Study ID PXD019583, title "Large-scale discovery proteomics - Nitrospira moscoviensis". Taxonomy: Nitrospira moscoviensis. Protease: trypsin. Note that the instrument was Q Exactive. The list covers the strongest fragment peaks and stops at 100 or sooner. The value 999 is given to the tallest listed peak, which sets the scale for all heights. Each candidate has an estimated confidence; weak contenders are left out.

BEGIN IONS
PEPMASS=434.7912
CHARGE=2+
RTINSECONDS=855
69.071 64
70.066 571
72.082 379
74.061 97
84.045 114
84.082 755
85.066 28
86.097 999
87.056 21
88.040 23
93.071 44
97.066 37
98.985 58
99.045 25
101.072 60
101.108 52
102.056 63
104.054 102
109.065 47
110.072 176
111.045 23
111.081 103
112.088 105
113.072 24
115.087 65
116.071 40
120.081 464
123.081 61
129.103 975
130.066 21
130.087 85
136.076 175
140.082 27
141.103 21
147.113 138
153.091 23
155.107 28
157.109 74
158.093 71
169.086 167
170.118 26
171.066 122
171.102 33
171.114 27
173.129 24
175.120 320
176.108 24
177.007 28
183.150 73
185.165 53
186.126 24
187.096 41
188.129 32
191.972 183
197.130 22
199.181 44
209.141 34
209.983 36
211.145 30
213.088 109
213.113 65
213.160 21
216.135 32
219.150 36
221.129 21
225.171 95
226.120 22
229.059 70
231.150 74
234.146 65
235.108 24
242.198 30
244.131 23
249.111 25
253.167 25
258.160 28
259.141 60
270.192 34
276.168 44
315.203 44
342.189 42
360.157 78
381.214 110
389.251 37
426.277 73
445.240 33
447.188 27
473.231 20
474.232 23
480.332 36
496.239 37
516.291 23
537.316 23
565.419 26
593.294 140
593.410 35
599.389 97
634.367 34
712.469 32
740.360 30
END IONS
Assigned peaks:
y1 +R: 175.120
y2 +T: 276.168
y3 +L: 389.251
y5 +PL: 599.389
y6 +L: 712.469
b2 +RL: 270.192
b4 +PL: 480.332
b5 +L: 593.410
y1-H2O: 157.109
y1-NH3: 158.093
y2-H2O: 258.160
y2-NH3: 259.141
b2-NH3: 253.167
a2: 242.198
a5: 565.419
parent-NH3 2+: 426.277
immonium P: 70.066
immonium T: 74.061
immonium L/I: 86.097
immonium R-NH3: 112.088
Candidate: RLPLLTR
Est. probability: 95%
Modified residues: none
Molecular formula: C39H73N13O9
Precursor error: +2.8 ppm
Matched intensity: 29%
Species: Nitrospira moscoviensis
Observed mass: 867.568 Da
Residues whose order the peaks leave open: P3-L4